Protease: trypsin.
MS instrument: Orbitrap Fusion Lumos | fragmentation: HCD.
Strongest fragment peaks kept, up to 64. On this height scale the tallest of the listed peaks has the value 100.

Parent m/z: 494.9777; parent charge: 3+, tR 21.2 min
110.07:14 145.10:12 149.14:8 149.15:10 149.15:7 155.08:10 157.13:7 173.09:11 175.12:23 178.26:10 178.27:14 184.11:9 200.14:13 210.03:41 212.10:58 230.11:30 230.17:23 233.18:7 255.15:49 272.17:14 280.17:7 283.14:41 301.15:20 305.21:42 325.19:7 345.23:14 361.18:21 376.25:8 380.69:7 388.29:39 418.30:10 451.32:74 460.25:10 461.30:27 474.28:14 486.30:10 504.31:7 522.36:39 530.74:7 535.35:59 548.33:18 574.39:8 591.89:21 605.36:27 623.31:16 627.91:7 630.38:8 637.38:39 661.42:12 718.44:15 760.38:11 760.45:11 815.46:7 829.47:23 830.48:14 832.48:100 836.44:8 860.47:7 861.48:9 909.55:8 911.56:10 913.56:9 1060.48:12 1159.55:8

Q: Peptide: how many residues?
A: It has 9 residues.

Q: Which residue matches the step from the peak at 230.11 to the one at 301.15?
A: The interval measures 71.04 and matches alanine (A), residue mass 71.04.

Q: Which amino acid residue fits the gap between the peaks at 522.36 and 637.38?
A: Difference 115.02, in line with aspartate (D) (residue mass 115.03).

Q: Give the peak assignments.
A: 451.32: y1, 522.36: y2, 637.38: y3, 535.35: y4++, 591.89: y5++, 230.11: b3, 301.15: b4, 212.10: b3-H2O, 283.14: b4-H2O, 661.42: int(IK[+304.2071]D), 305.21: cleaved tag

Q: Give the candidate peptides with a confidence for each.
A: GATAIK[+304.2071]DAK[+304.2071] - high, 99%